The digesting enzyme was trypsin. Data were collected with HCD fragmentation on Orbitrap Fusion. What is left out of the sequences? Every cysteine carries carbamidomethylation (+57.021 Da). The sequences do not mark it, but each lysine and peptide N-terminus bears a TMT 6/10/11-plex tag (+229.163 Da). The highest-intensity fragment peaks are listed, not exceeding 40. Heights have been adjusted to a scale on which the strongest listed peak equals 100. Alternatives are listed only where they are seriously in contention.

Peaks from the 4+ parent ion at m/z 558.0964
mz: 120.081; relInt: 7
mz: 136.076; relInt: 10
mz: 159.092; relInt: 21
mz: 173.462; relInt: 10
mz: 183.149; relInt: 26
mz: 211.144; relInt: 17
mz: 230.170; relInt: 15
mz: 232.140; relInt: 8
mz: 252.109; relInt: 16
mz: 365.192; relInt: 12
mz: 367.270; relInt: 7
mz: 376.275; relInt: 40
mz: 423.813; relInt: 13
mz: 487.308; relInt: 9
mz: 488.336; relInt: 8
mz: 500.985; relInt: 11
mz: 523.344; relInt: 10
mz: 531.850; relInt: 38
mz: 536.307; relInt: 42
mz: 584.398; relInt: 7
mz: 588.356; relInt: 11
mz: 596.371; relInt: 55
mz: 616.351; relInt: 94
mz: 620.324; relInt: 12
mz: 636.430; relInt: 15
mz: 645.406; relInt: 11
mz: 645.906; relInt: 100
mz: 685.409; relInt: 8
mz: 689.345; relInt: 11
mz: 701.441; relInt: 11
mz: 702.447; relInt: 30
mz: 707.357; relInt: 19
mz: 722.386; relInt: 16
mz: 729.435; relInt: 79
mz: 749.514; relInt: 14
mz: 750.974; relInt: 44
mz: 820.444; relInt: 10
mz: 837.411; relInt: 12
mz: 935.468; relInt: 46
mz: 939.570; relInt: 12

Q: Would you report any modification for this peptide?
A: No.

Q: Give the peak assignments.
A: 376.275 [y1]; 367.270 [y2^2]; 423.813 [y3^2]; 488.336 [y4^2]; 531.850 [y5^2]; 596.371 [y6^2]; 645.906 [y7^2]; 702.447 [y8^2]; 750.974 [y9^2]; 500.985 [y9^3]; 487.308 [b3]; 616.351 [b4]; 729.435 [b5]; 939.570 [b7]; 588.356 [a4]; 701.441 [a5]; 183.149 [IP-CO internal]; 211.144 [IP internal]; 230.170 [whole tag]

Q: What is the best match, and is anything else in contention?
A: SLGEIPIVESEIKK (almost certain, 99%)